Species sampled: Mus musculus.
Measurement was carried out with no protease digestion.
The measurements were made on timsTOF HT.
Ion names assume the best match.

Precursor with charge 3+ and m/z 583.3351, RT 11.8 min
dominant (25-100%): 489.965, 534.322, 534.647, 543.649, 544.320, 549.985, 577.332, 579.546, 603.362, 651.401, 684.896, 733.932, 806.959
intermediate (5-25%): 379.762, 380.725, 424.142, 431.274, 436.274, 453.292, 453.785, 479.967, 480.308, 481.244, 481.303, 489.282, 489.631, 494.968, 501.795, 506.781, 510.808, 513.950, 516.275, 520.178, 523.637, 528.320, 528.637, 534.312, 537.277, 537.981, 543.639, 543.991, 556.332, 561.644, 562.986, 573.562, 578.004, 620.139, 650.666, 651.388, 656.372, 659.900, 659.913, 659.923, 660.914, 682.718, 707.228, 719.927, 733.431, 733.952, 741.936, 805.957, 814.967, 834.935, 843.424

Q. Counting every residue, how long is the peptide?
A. 14 residues in total.

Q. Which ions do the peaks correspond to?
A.
843.42 y(7)
805.96 y(13)++
453.29 b(7)++
510.81 b(8)++ +D
603.36 b(10)++ +GK
659.90 b(11)++ +I
733.43 b(12)++ +F
814.97 b(13)++ +Y
380.73 b(6)-NH3++
501.80 b(8)-H2O++
651.39 b(11)-NH3++
577.33 p-H2O+++
733.93 b(12)++ 13C

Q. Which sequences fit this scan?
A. HLRKLEKDGKIFYT, 0.99

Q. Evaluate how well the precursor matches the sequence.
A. Calculated m/z 583.3333 implies an error of +3.1 ppm.

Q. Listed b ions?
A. b7, b8, b10, b11, b12 and b13.

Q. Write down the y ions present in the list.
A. y7 and y13.